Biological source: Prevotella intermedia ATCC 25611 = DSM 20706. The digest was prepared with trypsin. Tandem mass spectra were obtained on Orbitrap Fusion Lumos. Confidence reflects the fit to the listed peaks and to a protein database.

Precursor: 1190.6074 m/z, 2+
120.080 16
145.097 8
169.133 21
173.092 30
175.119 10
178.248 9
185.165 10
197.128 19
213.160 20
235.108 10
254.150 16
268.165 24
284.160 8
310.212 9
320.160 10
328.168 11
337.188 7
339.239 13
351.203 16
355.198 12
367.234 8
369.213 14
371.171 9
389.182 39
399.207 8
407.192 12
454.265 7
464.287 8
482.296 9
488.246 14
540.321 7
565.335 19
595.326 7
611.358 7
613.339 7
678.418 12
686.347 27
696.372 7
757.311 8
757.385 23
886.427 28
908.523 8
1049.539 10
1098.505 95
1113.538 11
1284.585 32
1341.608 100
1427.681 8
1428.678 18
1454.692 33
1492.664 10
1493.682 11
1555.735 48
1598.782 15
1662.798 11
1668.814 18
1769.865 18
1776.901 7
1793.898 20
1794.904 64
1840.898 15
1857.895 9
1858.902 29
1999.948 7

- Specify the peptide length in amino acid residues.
  The peptide has 22 residues.

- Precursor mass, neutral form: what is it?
  It is 2379.200 Da, since (m/z − 1.00728) × 2 gives that value.

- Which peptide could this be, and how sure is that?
  LVMPVATLTIGWPDEAPTPTDR
Confidence: confident, 99%

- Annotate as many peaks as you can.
  y12 at 1341.608, y10 at 1098.505, y14 at 1555.735, y13 at 1454.692, y11 at 1284.585, internal-AT at 173.092, y8 at 886.427, y6 at 686.347, internal-PVA at 268.165, y7 at 757.385, internal-PV-CO at 169.133, b2 at 213.160, internal-PV at 197.128, y16 at 1769.865, y15 at 1668.814, y17 at 1840.898, internal-PVAT at 369.213, y4 at 488.246, internal-VMP at 328.168, a2 at 185.165, y1 at 175.119, internal-PVATL at 482.296, internal-MPVA at 399.207, internal-AT-CO at 145.097, b9-H2O at 908.523, b6 at 611.358, b5 at 540.321

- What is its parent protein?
  NADPH-dependent oxidoreductase (CUB97_08190, A0A2M8MAF2), residues 148 to 169 (other genes whose proteins hold it: 9).

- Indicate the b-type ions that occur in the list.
  b2, b5 and b6.

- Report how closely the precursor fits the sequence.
  Compared with the calculated m/z (1190.6145), the error amounts to -6.0 ppm.